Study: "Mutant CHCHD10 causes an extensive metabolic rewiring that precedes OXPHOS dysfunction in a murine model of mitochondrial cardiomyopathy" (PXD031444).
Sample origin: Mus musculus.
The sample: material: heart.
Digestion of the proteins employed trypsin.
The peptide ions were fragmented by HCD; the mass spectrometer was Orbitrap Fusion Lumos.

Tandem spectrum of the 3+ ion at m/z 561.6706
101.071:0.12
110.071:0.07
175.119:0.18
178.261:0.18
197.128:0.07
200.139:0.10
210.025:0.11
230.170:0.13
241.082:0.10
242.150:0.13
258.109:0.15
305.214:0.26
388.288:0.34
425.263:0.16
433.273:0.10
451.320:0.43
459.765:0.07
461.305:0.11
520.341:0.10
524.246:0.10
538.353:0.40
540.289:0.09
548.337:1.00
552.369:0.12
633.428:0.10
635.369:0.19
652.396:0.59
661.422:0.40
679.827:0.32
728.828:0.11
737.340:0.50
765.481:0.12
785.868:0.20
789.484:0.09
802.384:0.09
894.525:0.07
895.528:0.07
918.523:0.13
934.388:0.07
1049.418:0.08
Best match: DK(+304.21)IQEINSK(+304.21)
Match probability: 99%
Mods: a TMTpro tag on K2 and a TMTpro tag on K9
Calculated mass: 1681.9860 Da
Share of listed intensity explained: 57%
Source protein: Laminin subunit alpha-4 (Lama4, P97927)
Marked peaks:
101.071:0.12 <Q immonium>
110.071:0.07 <none>
175.119:0.18 <none>
178.261:0.18 <none>
197.128:0.07 <none>
200.139:0.10 <none>
210.025:0.11 <none>
230.170:0.13 <none>
241.082:0.10 <none>
242.150:0.13 <internal IQ>
258.109:0.15 <internal QE>
305.214:0.26 <tag ion>
388.288:0.34 <none>
425.263:0.16 <none>
433.273:0.10 <none>
451.320:0.43 <y1>
459.765:0.07 <b5²⁺>
461.305:0.11 <none>
520.341:0.10 <a2>
524.246:0.10 <none>
538.353:0.40 <y2>
540.289:0.09 <none>
548.337:1.00 <b2>
552.369:0.12 <none>
633.428:0.10 <a3>
635.369:0.19 <y3-NH3>
652.396:0.59 <y3>
661.422:0.40 <b3>
679.827:0.32 <none>
728.828:0.11 <none>
737.340:0.50 <none>
765.481:0.12 <y4>
785.868:0.20 <none>
789.484:0.09 <b4>
802.384:0.09 <none>
894.525:0.07 <y5>
895.528:0.07 <y5+i>
918.523:0.13 <b5>
934.388:0.07 <none>
1049.418:0.08 <none>